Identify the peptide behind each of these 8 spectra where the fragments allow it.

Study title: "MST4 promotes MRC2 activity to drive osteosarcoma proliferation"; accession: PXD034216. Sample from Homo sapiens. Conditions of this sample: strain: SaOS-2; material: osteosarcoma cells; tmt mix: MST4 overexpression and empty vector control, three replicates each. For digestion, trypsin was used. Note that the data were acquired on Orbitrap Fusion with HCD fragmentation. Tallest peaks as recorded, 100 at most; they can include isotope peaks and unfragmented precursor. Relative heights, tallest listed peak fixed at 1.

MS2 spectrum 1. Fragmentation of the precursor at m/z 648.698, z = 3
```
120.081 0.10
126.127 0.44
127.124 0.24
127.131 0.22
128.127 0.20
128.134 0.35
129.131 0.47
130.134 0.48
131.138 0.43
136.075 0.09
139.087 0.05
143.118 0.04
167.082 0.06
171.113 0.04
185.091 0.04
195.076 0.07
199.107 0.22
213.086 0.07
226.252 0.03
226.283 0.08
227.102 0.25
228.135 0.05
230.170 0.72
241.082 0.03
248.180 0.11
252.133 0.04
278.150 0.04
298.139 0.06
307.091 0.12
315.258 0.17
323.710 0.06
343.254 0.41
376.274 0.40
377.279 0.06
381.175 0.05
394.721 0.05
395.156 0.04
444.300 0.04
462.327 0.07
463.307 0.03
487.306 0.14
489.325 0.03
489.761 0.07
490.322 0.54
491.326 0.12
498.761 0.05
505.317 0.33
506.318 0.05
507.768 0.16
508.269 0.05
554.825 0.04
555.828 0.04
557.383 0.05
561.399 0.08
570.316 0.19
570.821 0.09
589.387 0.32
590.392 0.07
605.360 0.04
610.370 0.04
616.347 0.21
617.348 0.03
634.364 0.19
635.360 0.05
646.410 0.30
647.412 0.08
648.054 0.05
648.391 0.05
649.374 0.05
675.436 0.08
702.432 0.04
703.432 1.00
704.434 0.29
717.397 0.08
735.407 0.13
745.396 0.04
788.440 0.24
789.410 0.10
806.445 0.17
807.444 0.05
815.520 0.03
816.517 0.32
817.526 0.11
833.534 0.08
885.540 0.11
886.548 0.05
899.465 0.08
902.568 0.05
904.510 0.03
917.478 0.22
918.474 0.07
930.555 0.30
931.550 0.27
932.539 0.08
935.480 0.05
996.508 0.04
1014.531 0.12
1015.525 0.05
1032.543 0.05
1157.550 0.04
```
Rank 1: none found

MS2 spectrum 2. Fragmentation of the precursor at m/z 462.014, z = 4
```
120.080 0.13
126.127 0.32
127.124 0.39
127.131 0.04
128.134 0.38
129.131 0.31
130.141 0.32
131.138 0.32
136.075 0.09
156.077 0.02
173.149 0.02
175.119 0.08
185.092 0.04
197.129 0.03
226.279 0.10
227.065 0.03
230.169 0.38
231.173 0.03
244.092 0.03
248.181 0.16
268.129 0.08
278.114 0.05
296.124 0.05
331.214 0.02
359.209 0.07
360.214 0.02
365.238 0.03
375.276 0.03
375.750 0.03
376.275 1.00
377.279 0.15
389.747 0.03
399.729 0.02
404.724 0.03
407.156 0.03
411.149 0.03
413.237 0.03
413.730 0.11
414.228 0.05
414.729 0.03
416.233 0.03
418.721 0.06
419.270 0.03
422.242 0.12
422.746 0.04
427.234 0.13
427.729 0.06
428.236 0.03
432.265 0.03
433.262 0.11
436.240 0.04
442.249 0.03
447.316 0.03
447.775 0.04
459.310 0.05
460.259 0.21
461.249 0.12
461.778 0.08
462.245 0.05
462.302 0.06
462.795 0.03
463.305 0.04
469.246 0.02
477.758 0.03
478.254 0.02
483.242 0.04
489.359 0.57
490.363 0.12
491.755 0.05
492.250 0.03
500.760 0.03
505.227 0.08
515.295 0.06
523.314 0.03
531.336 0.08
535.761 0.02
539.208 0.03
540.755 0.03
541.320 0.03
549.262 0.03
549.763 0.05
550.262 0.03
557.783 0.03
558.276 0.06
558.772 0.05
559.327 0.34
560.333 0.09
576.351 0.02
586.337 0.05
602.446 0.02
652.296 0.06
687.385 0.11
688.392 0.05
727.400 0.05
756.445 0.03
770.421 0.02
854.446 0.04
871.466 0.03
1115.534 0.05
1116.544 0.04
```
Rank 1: [+229.1629]-ETVQTT[-18.0106]EDQILK[+229.1629]
Reliability: 0.50
Alternatives: [+229.1629]-ETVQT[-18.0106]TEDQILK[+229.1629] - 0.35
Peak identities, taking the likeliest candidate:
376.275	y1
489.359	y2
127.124	reporter ion
128.134	reporter ion
230.169	whole tag
559.327	b3
126.127	reporter ion
130.141	reporter ion
131.138	reporter ion
129.131	reporter ion
460.259	b2
377.279	y1 M+1
490.363	y2 M+1
687.385	b4
560.333	b3 M+1
531.336	a3
359.209	b1
1115.534	b8
688.392	b4 M+1
1116.544	b8 M+1
185.092	int TT[-18.0106]
854.446	b6-NH3
127.131	reporter ion
244.092	int DQ
432.265	a2
442.249	b2-H2O
541.320	b3-H2O
231.173	whole tag M+1
871.466	b6
770.421	b5-H2O
331.214	a1
360.214	b1 M+1
602.446	y3

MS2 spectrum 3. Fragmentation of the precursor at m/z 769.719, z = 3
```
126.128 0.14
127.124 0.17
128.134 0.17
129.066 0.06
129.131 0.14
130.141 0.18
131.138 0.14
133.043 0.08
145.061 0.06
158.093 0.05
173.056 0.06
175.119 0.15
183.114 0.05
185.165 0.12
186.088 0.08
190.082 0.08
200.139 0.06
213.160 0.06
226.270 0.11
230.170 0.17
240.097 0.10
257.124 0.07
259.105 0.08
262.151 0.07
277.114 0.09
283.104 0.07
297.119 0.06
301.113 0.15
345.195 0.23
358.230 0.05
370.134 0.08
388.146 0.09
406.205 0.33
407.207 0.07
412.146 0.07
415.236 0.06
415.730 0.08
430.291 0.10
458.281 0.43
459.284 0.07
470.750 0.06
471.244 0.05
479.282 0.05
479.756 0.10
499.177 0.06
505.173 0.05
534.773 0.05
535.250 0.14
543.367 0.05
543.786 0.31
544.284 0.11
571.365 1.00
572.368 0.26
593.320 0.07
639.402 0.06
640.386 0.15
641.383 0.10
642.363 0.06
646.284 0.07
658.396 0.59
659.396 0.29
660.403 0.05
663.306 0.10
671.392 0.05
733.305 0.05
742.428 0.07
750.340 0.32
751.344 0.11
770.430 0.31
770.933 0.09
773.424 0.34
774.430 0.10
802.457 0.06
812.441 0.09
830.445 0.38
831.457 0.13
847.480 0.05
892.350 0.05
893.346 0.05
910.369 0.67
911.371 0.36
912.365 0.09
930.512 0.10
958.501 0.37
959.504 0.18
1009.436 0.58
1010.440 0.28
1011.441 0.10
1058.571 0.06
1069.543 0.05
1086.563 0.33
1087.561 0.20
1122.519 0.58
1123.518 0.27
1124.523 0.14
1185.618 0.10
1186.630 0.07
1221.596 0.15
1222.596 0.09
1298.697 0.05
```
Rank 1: [+229.1629]-DILSN[+0.9840]GQQVLVC[+57.0215]SQEGSSR
Reliability: 0.99
Elemental formula: C91[13C]4H160N27[15N]O36S; Intensity explained: 79%; Bond coverage: 17 of 18; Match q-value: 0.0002
Peak identities:
571.365	b3
910.369	y8
658.396	b4
1122.519	y10
1009.436	y9
458.281	b2
830.445	b6
958.501	b7
911.371	y8 M+1
773.424	b5
406.205	y4
1086.563	b8
750.340	y7
659.396	b4 M+1
1010.440	y9 M+1
1123.518	y10 M+1
572.368	b3 M+1
345.195	b1
1087.561	b8 M+1
130.141	reporter ion
959.504	b7 M+1
127.124	reporter ion
230.170	whole tag
128.134	reporter ion
301.113	int N[+0.9840]GQ
640.386	b4-H2O
175.119	y1
1221.596	y11
129.131	reporter ion
1124.523	y10 M+2
131.138	reporter ion
126.128	reporter ion
535.250	y5
185.165	int VL-CO
751.344	y7 M+1
774.430	b5 M+1
663.306	y6
930.512	a7
1011.441	y9 M+2
430.291	a2
388.146	int SN[+0.9840]GQ
812.441	b6-H2O
1222.596	y11 M+1
186.088	int GQ
133.043	imm. C(cam)
257.124	int QQ
459.284	b2 M+1
646.284	y6-NH3
262.151	y2
407.207	y4 M+1
173.056	int N[+0.9840]G
145.061	int GS
1058.571	a8
213.160	int VL
733.305	y7-NH3
505.173	int C[+57.0215]SQE
1069.543	b8-NH3
543.367	a3
893.346	y8-NH3
660.403	b4 M+2
892.350	y8-H2O
158.093	y1-NH3

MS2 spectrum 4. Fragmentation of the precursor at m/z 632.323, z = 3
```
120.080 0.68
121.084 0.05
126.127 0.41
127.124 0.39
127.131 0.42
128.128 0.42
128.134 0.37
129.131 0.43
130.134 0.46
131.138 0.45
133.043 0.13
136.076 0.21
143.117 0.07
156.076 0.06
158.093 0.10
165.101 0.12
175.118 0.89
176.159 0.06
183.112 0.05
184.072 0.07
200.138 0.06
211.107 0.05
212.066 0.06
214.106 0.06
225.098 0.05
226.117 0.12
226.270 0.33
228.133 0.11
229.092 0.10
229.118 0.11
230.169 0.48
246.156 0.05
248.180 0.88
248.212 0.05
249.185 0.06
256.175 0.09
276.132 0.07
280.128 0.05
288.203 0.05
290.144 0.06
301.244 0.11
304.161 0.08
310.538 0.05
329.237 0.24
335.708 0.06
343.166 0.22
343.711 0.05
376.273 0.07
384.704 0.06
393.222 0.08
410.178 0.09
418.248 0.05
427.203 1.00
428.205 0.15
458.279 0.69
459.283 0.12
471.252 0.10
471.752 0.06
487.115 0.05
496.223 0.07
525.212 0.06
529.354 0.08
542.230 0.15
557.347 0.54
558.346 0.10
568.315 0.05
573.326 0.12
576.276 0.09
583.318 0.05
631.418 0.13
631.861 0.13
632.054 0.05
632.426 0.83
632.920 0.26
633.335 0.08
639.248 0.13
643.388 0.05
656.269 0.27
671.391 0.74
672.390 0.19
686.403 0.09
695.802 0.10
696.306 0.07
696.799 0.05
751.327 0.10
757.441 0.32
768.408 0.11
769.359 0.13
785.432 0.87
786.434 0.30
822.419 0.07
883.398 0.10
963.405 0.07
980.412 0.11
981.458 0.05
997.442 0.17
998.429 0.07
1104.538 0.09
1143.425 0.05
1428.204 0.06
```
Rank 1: [+229.1629]-VEVNNLNNLNN[+0.9840]HDR
Reliability: 0.99
Elemental formula: C75[13C]4H128N25[15N]O28; Intensity explained: 63%; Bond coverage: 13 of 13; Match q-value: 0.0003
Peak identities:
427.203	y3
175.118	y1
785.432	b5
671.391	b4
458.279	b2
557.347	b3
230.169	whole tag
130.134	reporter ion
131.138	reporter ion
129.131	reporter ion
128.128	reporter ion
127.131	reporter ion
126.127	reporter ion
127.124	reporter ion
128.134	reporter ion
757.441	a5
786.434	b5 M+1
656.269	y5
329.237	b1
672.390	b4 M+1
997.442	y8
542.230	y4
428.205	y3 M+1
639.248	y5-NH3
769.359	y6
459.283	b2 M+1
301.244	a1
980.412	y8-NH3
229.118	int EV
768.408	b5-NH3
228.133	int NL
158.093	y1-NH3
229.092	int NN
883.398	y7
558.346	b3 M+1
410.178	y3-NH3
529.354	a3
200.138	int NL-CO
290.144	y2
214.106	y3++
211.107	int EV-H2O

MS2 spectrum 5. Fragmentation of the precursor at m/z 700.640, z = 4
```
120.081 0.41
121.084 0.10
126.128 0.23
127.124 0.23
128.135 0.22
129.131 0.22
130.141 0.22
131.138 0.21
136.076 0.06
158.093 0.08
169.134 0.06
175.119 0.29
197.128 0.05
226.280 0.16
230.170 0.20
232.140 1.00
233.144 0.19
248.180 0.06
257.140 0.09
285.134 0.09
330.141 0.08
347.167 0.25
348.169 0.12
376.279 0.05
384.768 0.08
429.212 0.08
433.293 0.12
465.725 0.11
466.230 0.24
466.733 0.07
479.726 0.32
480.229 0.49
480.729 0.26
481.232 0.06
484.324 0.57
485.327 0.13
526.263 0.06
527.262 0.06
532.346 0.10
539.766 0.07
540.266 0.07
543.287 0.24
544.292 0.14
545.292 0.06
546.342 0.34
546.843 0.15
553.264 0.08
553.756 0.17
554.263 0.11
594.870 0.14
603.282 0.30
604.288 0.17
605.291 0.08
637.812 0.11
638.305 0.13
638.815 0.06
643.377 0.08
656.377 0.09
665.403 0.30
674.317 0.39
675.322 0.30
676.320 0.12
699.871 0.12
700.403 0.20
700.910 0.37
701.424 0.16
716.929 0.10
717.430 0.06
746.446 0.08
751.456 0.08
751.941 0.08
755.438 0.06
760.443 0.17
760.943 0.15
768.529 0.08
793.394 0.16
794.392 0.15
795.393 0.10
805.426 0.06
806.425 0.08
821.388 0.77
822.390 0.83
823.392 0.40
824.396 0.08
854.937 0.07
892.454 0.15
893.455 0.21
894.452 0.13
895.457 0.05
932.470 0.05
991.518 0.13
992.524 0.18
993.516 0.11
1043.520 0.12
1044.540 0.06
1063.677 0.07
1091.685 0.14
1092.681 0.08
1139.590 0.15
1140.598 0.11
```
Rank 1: [+229.1629]-RLVLGPPEPPFSHVC[+57.0215]QVGDPVLR selected as M+1
Reliability: 0.99
Elemental formula: C124[13C]4H205N34[15N]O33S; Intensity explained: 30%; Bond coverage: 11 of 22; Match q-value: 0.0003
Peak identities:
484.324	y4
120.081	imm. F
546.342	b8++
175.119	y1
127.124	reporter ion
126.128	reporter ion
130.141	reporter ion
128.135	reporter ion
129.131	reporter ion
131.138	reporter ion
230.170	whole tag
760.443	b12++
760.943	b12++ M+1
546.843	b8++ M+1
1091.685	b8
594.870	b9++
485.327	y4 M+1
433.293	b6++
1043.520	y9
716.929	b11++
121.084	imm. F M+1
656.377	y6
751.941	b12-NH3++
768.529	b5
429.212	int PPFS
384.768	b5++
158.093	y1-NH3
1092.681	b8 M+1
1063.677	a8
717.430	b11++ M+1
755.438	y7

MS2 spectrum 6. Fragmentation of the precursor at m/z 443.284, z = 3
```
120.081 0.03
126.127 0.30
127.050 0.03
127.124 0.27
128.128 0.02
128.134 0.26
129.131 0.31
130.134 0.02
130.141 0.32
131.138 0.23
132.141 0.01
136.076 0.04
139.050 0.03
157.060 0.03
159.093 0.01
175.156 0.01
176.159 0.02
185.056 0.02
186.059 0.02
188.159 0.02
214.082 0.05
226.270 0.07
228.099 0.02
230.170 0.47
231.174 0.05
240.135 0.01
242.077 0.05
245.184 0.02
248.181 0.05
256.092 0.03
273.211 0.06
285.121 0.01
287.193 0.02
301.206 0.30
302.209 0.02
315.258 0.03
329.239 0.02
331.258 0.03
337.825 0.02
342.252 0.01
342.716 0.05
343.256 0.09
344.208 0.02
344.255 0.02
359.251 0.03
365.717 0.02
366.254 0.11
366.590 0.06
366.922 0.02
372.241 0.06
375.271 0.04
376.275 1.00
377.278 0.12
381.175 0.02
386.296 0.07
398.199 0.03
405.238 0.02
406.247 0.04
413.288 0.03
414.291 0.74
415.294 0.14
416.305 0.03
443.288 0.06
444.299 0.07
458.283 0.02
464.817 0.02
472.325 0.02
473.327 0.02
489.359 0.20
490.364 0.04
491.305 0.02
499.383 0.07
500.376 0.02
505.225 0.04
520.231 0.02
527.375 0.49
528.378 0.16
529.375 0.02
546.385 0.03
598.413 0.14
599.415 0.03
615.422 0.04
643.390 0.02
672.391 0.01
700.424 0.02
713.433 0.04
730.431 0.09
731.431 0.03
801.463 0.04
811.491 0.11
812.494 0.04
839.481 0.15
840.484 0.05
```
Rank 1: [+229.1629]-ALIADS[-18.0106]GLK[+229.1629]
Reliability: 0.85
Elemental formula: C55[13C]8H108N12[15N]2O16; Intensity explained: 81%; Bond coverage: 8 of 8; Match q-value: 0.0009
Peak identities:
376.275	y1
414.291	b2
527.375	b3
230.170	whole tag
130.141	reporter ion
129.131	reporter ion
301.206	b1
126.127	reporter ion
127.124	reporter ion
128.134	reporter ion
131.138	reporter ion
489.359	y2
528.378	b3 M+1
839.481	b7
598.413	b4
415.294	b2 M+1
377.278	y1 M+1
811.491	a7
730.431	y5
386.296	a2
499.383	a3
273.211	a1
242.077	int DS[-18.0106]G
231.174	whole tag M+1
840.484	b7 M+1
812.494	a7 M+1
713.433	b5
490.364	y2 M+1
801.463	y6
127.050	int S[-18.0106]G
157.060	int DS[-18.0106]-CO
256.092	int ADS[-18.0106]
359.251	y1-NH3
599.415	b4 M+1
546.385	y3
731.431	y5 M+1
365.717	y5++
302.209	b1 M+1
185.056	int DS[-18.0106]
128.128	reporter ion
245.184	y2++
130.134	reporter ion
240.135	int S[-18.0106]GL
132.141	reporter ion M+1

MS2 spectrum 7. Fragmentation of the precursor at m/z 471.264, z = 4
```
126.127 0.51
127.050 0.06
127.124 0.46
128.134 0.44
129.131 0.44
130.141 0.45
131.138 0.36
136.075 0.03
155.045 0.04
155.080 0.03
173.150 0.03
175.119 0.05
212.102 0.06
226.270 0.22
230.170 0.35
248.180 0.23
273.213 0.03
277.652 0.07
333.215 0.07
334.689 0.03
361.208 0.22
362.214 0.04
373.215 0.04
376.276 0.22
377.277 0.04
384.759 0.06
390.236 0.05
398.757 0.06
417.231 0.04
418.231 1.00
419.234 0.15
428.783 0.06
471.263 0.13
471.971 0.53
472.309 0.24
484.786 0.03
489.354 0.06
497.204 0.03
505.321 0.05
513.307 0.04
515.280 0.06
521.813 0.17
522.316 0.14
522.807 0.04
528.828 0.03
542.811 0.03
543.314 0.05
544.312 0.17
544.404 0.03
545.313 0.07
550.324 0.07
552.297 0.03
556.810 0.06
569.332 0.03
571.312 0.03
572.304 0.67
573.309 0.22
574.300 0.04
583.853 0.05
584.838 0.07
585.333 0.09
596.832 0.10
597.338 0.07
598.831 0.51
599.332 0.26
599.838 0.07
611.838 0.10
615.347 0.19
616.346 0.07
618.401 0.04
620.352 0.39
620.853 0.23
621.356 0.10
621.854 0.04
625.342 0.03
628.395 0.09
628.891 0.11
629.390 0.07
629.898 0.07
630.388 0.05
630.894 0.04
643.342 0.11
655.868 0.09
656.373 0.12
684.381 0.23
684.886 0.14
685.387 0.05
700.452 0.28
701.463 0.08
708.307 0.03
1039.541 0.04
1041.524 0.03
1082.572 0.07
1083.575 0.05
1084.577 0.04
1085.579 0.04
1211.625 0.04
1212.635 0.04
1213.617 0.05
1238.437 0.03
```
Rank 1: [+229.1629]-MGPGAAS[-18.0106]GGERPNLK[+229.1629]
Reliability: 0.90
Elemental formula: C75[13C]8H138N22[15N]2O23S; Intensity explained: 67%; Bond coverage: 12 of 14; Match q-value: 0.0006
Peak identities:
418.231	b2
572.304	b4
126.127	reporter ion
127.124	reporter ion
130.141	reporter ion
128.134	reporter ion
129.131	reporter ion
620.352	y10++
131.138	reporter ion
230.170	whole tag
700.452	y4
684.381	y12++
620.853	y10++ M+1
361.208	b1
376.276	y1
573.309	b4 M+1
615.347	a5
544.312	a4
521.813	y7++
419.234	b2 M+1
522.316	y7++ M+1
684.886	y12++ M+1
471.263	precursor++++
656.373	y11++ M+1
643.342	b5
611.838	y10-NH3++
621.356	y10++ M+2
655.868	y11++
545.313	a4 M+1
616.346	a5 M+1
333.215	a1
550.324	y8++
584.838	y9++
428.783	y5++
212.102	int PN
489.354	y2
127.050	int S[-18.0106]G
515.280	b3
685.387	y12++ M+2
390.236	a2
377.277	y1 M+1
362.214	b1 M+1
621.854	y10++ M+3
484.786	y6-NH3++
155.080	int GP

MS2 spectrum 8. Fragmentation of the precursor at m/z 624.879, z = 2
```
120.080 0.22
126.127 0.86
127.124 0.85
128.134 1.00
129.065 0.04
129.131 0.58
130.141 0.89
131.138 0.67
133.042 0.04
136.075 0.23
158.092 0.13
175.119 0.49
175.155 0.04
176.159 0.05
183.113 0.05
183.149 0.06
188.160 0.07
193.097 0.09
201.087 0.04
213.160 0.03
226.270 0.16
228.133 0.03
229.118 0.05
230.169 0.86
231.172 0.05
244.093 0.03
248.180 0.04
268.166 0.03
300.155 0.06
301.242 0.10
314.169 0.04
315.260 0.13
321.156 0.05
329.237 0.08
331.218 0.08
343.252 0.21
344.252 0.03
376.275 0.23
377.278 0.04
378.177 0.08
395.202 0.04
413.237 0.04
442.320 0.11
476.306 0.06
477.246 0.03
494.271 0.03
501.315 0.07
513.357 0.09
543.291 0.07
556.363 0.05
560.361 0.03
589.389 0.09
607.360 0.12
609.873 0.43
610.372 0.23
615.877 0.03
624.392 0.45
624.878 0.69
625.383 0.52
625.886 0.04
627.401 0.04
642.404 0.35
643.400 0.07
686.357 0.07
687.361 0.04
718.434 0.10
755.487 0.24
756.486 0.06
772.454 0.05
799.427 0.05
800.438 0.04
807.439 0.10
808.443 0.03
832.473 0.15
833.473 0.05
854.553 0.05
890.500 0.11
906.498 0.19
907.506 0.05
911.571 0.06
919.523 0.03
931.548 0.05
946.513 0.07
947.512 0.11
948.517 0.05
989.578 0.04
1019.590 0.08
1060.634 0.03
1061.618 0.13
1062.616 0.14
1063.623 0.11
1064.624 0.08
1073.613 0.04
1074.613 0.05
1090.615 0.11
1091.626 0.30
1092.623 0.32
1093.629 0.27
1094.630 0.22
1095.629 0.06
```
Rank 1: [+229.1629]-LVAELVGYR
Reliability: 0.99
Elemental formula: C55[13C]4H98N13[15N]O15; Intensity explained: 62%; Bond coverage: 8 of 8; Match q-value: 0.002
Peak identities:
128.134	reporter ion
130.141	reporter ion
230.169	whole tag
126.127	reporter ion
127.124	reporter ion
624.878	precursor++
131.138	reporter ion
129.131	reporter ion
625.383	precursor++ M+1
175.119	y1
642.404	b4
755.487	b5
136.075	imm. Y
343.252	b1
906.498	y8
158.092	y1-NH3
315.260	a1
607.360	y5
442.320	b2
807.439	y7
513.357	b3
378.177	y3-NH3
911.571	b7
300.155	int VAE
756.486	b5 M+1
321.156	y2-NH3
854.553	b6
907.506	y8 M+1
231.172	whole tag M+1
625.886	precursor++ M+2
395.202	y3
314.169	int AEL
413.237	int VAEL
615.877	precursor-H2O++
808.443	y7 M+1
494.271	y4
344.252	b1 M+1
477.246	y4-NH3